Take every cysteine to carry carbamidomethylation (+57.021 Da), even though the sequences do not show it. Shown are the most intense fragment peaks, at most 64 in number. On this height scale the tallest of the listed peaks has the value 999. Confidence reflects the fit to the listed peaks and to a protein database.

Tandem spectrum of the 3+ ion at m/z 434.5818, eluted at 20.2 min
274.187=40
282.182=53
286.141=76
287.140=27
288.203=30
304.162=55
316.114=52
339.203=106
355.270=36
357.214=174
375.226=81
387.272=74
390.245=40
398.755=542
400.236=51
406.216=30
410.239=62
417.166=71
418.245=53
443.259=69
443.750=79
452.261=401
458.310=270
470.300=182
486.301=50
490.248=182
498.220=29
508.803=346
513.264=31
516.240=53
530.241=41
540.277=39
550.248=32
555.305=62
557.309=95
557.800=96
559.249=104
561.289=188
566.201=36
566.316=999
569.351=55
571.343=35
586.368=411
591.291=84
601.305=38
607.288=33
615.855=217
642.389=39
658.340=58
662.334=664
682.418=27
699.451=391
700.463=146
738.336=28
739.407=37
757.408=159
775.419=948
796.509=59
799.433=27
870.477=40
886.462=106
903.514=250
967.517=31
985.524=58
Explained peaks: {"566.316": "y10++", "775.419": "y7", "662.334": "y6", "452.261": "y8++", "508.803": "y9++", "903.514": "y8", "615.855": "y11++", "561.289": "y5", "470.300": "internal DLKL", "490.248": "y4", "357.214": "y3-H2O", "757.408": "y7-H2O", "557.800": "y10-NH3++", "557.309": "y10-H2O++", "375.226": "y3", "443.750": "y8-NH3++", "286.141": "b3", "443.259": "y8-H2O++", "316.114": "internal ADE", "355.270": "internal LKL"}
Rank 1: AVDLKLTADEVK
Estimated probability: 0.99
Elemental formula: C57H100N14O20; Precursor mass error: -0.2 ppm; Intensity explained: 59%; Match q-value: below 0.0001; Protein match: Oxidoreductase, aldo/keto reductase family (MXAN_4003, Q1D590); Residues: 301-312; Observed mass: 1300.724 Da; Order not fixed by the main ion series: E10-K12
Probable co-eluting peptide: APLQAIVR (2+), giving y2 274.187, b3 282.182, y3 387.272, b4 410.239, y4 458.310, y5 586.368, y6 699.451, y7 796.509

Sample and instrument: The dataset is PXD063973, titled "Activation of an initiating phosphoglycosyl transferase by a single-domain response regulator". Organism(s): Myxococcus xanthus DK 1622. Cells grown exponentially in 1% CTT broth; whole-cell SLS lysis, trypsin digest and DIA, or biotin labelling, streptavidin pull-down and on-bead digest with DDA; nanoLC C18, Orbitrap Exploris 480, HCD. Conditions of this sample: strain: DK1622 background; material: cells. Proteolysis was carried out with trypsin. Precursors were fragmented using HCD; instrument: Orbitrap Exploris 480.